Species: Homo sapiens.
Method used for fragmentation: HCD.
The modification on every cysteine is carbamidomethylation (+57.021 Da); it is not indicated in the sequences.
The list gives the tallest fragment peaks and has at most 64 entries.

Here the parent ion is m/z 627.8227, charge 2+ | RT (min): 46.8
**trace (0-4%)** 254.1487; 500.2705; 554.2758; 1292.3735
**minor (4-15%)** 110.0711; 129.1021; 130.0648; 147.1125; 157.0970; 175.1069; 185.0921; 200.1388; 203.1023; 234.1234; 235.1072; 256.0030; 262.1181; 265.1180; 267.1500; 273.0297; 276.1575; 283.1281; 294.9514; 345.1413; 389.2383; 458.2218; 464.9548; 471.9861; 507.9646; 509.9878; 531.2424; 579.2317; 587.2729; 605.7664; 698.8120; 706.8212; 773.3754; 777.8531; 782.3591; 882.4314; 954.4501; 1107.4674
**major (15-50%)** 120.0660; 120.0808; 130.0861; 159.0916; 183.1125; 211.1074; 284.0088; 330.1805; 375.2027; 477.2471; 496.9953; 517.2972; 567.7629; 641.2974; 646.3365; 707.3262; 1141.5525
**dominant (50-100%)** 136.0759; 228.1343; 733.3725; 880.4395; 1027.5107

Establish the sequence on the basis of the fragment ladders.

The 2+ precursor ion, m/z 627.8227, has neutral mass 1253.631 Da.

y series (read from the C-terminus; start 19.018, water plus a proton):
y1 147.1125: +128.0947 = K
y2 276.1575: +129.0450 = E
y3 389.2383: +113.0808 = L/I
y4 517.2972: +128.0589 = Q
y5 646.3365: +129.0393 = E
y6 733.3725: +87.0360 = S
y7 880.4395: +147.0670 = F
y8 1027.5107: +147.0712 = F
y9 1141.5525: +114.0418 = N
What remains between the final y ion and the whole peptide (MH+)? 113.09 = L/I

b series, read from the N-terminus, starting from a proton (1.007):
b2 228.1343: +227.1270 = a gap that could be A + R, or L/I + N, or Q + V
b3 375.2027: +147.0684 = F

Match = INFFSEQLEK, mass (calc.) = 1253.629 Da. The mass differences alone cannot distinguish L from I.

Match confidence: 0.99
Assigned peaks:
228.1343	b2
733.3725	y6
1027.5107	y8
880.4395	y7
120.0808	imm. F
1141.5525	y9
211.1074	b2-NH3
375.2027	b3
646.3365	y5
130.0861	y1-NH3
517.2972	y4
389.2383	y3
234.1234	int NF-CO
200.1388	a2
345.1413	int SEQ
147.1125	y1
129.1021	y1-H2O
262.1181	int NF
276.1575	y2
458.2218	int SEQL
235.1072	int FS
500.2705	y4-NH3